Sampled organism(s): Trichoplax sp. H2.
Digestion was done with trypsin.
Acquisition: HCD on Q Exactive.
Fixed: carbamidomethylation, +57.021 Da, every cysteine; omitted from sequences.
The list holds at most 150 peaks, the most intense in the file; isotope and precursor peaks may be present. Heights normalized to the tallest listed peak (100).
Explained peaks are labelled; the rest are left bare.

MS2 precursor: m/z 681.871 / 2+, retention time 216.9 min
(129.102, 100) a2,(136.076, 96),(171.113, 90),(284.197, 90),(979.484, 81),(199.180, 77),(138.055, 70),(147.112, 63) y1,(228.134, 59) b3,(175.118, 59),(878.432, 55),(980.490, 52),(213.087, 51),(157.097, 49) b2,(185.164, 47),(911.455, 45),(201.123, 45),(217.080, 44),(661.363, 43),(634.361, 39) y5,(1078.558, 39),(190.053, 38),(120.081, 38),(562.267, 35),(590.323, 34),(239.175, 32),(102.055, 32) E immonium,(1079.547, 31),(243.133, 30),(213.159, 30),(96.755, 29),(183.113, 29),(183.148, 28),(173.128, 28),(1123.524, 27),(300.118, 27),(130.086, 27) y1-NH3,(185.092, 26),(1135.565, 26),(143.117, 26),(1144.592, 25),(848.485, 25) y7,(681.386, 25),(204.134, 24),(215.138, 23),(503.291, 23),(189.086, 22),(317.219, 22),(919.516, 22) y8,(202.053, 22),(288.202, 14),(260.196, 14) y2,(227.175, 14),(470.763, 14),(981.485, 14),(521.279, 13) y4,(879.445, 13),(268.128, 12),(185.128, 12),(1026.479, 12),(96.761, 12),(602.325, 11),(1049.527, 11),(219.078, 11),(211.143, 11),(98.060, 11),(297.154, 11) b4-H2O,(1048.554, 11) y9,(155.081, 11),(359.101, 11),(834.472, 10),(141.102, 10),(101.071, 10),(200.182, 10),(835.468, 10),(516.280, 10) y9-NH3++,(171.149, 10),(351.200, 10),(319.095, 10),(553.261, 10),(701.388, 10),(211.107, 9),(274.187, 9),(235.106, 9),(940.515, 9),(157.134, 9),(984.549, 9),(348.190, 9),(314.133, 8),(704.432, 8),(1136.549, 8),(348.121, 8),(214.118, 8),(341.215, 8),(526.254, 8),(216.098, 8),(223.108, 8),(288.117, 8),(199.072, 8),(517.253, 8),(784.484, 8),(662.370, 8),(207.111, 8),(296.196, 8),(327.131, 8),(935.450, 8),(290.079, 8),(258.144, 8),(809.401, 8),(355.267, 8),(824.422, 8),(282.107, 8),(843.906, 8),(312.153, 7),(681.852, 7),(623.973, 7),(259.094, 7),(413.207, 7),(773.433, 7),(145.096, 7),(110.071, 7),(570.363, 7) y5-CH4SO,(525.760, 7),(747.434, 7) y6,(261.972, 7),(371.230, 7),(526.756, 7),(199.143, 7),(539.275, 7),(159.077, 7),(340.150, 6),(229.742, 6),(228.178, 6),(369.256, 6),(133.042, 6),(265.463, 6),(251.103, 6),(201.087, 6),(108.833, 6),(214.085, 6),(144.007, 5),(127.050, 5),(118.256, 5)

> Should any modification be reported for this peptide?
Yes. Modification entry: oxidation on M11.

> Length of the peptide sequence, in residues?
Its length is 13 residues.

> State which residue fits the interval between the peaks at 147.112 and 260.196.
The gap equals 113.084 and corresponds to leucine or isoleucine (L/I), which has a residue mass of 113.084.

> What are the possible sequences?
VGASEATLLNM(+15.99)LK
Confidence: 0.99
Not ruled out: n/a

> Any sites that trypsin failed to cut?
It has none.